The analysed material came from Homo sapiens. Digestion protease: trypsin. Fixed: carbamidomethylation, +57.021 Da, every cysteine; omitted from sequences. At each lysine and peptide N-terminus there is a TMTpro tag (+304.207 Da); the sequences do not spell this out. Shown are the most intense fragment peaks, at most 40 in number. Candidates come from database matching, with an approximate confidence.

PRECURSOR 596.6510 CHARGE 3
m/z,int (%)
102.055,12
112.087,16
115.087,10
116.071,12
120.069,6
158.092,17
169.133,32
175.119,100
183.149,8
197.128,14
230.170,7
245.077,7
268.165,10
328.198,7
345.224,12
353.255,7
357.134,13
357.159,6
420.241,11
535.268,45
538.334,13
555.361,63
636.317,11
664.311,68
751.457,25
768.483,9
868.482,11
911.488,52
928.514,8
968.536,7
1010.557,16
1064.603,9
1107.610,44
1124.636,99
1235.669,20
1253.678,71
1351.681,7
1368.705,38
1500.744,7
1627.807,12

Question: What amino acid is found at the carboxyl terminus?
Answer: Arginine, i.e. R.

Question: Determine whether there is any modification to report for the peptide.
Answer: No, there is none to report.

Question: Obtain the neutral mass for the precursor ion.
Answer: From (m/z − 1.00728) × 3 we get 1786.931 Da.

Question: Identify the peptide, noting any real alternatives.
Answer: DDEPVCGRPLGIR
ID confidence: high
Not ruled out: none

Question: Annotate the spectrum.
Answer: 102.055 is imm E, 112.087 is imm R-NH3, 158.092 is y1-NH3, 169.133 is internal-PV-CO, 175.119 is y1, 197.128 is internal-PV, 245.077 is internal-DE, 268.165 is internal-PLG, 328.198 is y3-NH3, 345.224 is y3, 357.159 is internal-PVC, 420.241 is b1, 535.268 is b2, 538.334 is y5-NH3, 555.361 is y5, 636.317 is a3, 664.311 is b3, 751.457 is y7-NH3, 768.483 is y7, 911.488 is y8-NH3, 928.514 is y8, 1010.557 is y9-NH3, 1107.610 is y10-NH3, 1124.636 is y10, 1235.669 is y11-H2O, 1253.678 is y11, 1351.681 is y12-NH3, 1368.705 is y12, 1500.744 is b11

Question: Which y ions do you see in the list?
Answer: y1, y3, y5, y7, y8, y10, y11 and y12.